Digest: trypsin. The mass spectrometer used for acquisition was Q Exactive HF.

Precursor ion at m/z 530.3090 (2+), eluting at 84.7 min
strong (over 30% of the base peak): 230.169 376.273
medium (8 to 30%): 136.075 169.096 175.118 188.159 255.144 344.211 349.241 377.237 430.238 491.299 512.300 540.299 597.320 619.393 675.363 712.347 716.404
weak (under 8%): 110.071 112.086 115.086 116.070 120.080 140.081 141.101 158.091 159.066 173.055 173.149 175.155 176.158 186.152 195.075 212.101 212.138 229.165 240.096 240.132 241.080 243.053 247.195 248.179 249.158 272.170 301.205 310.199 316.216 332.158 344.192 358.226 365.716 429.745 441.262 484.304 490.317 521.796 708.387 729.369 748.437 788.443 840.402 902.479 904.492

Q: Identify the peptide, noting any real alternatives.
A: {"(+229.16)-NPAYIPR": 0.99}

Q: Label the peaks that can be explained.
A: 112.086 imm(R-NH3), 136.075 imm(Y), 158.091 y1-NH3, 175.118 y1, 230.169 whole tag, 255.144 y2-NH3, 272.170 y2, 316.216 a1, 332.158 PAY internal, 344.211 b1, 441.262 b2, 484.304 a3, 512.300 b3, 521.796 precursor-NH3 2+, 675.363 b4, 716.404 y6, 788.443 b5

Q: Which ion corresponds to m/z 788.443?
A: The signal at m/z 788.443 corresponds to b5, namely the first 5 residues (NPAYI), charge 1+.

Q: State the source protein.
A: Protein CASC3 (Casc3, Q8K3W3, Mus musculus), residues 175 to 181 (shared; other genes: 1).

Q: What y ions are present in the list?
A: y1, y2 and y6.

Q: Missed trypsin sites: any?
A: There are none.